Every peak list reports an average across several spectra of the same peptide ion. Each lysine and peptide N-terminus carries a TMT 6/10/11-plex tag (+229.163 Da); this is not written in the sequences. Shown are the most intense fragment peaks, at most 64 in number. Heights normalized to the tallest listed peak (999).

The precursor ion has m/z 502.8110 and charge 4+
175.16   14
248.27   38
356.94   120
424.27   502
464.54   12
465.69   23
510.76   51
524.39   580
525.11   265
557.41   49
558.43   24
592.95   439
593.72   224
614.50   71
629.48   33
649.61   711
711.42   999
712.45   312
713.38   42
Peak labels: y1 = 175.16, b5++ = 524.39, y5 = 557.41, y5 isotope = 558.43, b6++ = 592.95, y6 = 614.50, b7++ = 649.61, y7 or y13++ = 711.42
Shortlist:
#1 KLPIHHIPGPEGVR (very likely)
Modified residues: only the fixed ones
Chemical formula: C87[13C]8H156N24[15N]2O21
Matched intensity: 64%
Bonds covered: 6 of 13
Residues the ladder does not order: K1-H5, P10-V13

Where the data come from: Species: Zea mays. Fragmentation technique: CID. Low-resolution MS/MS; allow 0.5 m/z on fragment masses.